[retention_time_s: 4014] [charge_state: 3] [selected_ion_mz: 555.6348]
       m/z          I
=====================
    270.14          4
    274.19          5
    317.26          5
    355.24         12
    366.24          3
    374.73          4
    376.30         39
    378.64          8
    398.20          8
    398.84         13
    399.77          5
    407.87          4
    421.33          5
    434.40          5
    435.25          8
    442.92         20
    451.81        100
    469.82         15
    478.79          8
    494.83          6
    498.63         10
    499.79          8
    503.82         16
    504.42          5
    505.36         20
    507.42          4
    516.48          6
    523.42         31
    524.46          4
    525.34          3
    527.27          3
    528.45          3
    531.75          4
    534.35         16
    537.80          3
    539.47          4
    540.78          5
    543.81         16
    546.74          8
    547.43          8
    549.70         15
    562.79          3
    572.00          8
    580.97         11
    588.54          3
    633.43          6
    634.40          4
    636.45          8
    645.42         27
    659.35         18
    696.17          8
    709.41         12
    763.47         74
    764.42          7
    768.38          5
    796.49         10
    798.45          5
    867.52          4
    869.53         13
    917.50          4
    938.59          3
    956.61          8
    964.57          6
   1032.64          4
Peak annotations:
376.30,y1
523.42,y2
709.41,y3
355.24,y3 2+
796.49,y4
398.84,y4 2+
503.82,y6 2+
659.35,b3
869.53,b5
435.25,b5 2+
956.61,b6
478.79,b6 2+
572.00,b7 2+
645.42,b8 2+
505.36,y2-H2O
938.59,b6-H2O
469.82,b6-H2O 2+
549.70,p-H2O 3+
524.46,y2 iso1
Interpretation: [+229.1629]-HEYPLSWM[+15.9949]K[+229.1629]
Assignment confidence: firm, 99%
Modifications: a TMT 6/10/11-plex tag on the N-terminus, oxidation on M8 and a TMT 6/10/11-plex tag on K9
Formula: C72[13C]8H119N15[15N]2O19S
Measured neutral mass: 1663.883 Da

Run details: Organism of origin: Homo sapiens. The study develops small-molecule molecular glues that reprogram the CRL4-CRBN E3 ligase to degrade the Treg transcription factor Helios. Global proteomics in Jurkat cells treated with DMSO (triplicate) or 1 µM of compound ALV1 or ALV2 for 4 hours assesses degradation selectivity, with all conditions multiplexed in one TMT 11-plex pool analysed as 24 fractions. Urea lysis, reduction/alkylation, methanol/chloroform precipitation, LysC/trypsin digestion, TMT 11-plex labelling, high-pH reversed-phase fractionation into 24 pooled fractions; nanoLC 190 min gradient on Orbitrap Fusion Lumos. Recorded for this sample: run type: fraction series; strain: Jurkat; material: cells; health: T-cell acute lymphoblastic leukemia cell line; time: 4 hours; tmt channels: vehicle (DMSO) x3, ALV1 1 µM, ALV2 1 µM; fraction: 9. The digest was prepared with trypsin. For these measurements the instrument was Orbitrap Fusion Lumos and fragmentation was done by CID. Fragment tolerance: 0.5 m/z.